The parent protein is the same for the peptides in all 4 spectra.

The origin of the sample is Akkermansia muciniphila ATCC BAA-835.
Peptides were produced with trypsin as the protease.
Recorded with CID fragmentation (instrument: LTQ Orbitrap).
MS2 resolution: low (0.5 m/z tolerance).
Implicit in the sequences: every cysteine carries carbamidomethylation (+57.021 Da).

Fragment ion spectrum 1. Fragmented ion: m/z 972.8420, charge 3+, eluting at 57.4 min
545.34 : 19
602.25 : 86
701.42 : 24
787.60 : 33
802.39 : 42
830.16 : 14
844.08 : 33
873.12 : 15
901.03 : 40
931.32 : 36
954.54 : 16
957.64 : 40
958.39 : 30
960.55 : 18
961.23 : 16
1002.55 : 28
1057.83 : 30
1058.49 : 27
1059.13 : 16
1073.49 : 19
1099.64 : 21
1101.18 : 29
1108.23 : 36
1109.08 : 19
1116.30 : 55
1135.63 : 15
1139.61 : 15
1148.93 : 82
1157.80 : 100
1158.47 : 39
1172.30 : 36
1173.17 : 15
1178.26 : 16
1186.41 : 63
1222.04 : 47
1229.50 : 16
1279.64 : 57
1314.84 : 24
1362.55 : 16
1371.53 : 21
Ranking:
1) LPDDKLLDYVISSDLLNAETVGADALR (90%)
Annotation:
* 1157.80 = b21²⁺
* 602.25 = y6
* 1186.41 = b22²⁺
* 1279.64 = b24²⁺
* 1116.30 = y11
* 1222.04 = b23²⁺
* 802.39 = y8
* 901.03 = b16²⁺
* 931.32 = y9
* 787.60 = b14²⁺
* 1057.83 = b19²⁺
* 958.39 = b17²⁺
* 1002.55 = y10
* 701.42 = y7
* 1371.53 = b26²⁺
* 1099.64 = b20-H2O²⁺ or y11-NH3
* 545.34 = y5
* 1073.49 = b9
* 1229.50 = y12
* 1362.55 = b26-H2O²⁺
* 873.12 = y17²⁺

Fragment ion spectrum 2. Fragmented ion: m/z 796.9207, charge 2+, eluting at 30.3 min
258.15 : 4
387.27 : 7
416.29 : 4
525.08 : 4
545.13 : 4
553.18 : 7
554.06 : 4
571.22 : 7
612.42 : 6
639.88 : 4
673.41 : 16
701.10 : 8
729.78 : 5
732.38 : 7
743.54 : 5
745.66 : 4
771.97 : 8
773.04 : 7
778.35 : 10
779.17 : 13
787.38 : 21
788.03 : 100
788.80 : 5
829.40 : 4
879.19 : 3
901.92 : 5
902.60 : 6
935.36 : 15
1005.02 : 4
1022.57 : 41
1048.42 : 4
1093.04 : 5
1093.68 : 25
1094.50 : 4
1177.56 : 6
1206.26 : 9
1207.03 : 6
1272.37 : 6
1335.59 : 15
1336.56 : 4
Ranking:
1) EKELASYVQELQR (99%)
Annotation:
* 788.03 = p-H2O²⁺
* 1022.57 = y8
* 1093.68 = y9
* 673.41 = y5
* 1335.59 = y11
* 935.36 = y7
* 701.10 = b12-H2O²⁺
* 571.22 = b5
* 553.18 = b5-H2O
* 387.27 = b3
* 732.38 = y12²⁺
* 902.60 = b8-H2O
* 1177.56 = b10
* 1094.50 = y9 iso1
* 545.13 = y4
* 258.15 = b2
* 1336.56 = y11 iso1
* 416.29 = y3
* 1048.42 = b9

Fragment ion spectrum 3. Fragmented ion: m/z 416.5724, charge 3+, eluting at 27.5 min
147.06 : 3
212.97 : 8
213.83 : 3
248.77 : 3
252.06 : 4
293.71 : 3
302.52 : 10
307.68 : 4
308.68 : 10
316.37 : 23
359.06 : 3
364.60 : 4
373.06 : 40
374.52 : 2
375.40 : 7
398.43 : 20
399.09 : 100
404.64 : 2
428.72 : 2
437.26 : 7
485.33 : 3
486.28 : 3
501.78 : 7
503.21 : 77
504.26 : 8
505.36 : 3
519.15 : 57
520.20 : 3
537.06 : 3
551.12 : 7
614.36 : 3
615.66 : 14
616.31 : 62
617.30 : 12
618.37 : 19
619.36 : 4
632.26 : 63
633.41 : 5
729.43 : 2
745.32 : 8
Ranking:
1) KFNELLQEVK (99%)
Annotation:
* 503.21 = y4
* 632.26 = b5
* 616.31 = y5
* 519.15 = b4
* 373.06 = b6²⁺
* 316.37 = b5²⁺
* 617.30 = y5 iso1
* 308.68 = y5²⁺
* 745.32 = b6
* 504.26 = y4 iso1
* 501.78 = b8²⁺
* 437.26 = b7²⁺
* 633.41 = b5 iso1
* 252.06 = y4²⁺
* 147.06 = y1
* 520.20 = b4 iso1
* 729.43 = y6

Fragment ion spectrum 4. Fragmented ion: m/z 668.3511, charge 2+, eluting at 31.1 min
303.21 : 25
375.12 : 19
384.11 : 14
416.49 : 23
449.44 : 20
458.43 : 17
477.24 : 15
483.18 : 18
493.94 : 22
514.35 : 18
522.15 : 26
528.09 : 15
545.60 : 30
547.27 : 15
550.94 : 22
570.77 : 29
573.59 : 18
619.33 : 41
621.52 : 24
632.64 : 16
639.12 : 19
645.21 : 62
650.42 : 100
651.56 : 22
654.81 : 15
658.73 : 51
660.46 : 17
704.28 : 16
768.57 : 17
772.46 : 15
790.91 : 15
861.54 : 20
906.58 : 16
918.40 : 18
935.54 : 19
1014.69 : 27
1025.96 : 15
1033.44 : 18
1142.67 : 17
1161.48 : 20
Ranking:
1) ELASYVQELQR (99%)
Annotation:
* 645.21 = b6-H2O
* 303.21 = y2
* 416.49 = y3
* 1161.48 = b10
* 935.54 = y7
* 1033.44 = b9
* 772.46 = y6

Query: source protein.
Capsular exopolysaccharide family (Amuc_1413, B2UKW3).

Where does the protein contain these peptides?
EKELASYVQELQR (243-255), ELASYVQELQR (245-255), LPDDKLLDYVISSDLLNAETVGADALR (256-282), KFNELLQEVK (603-612).

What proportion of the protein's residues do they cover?
They cover 7% of the protein, 50 of its 735 residues.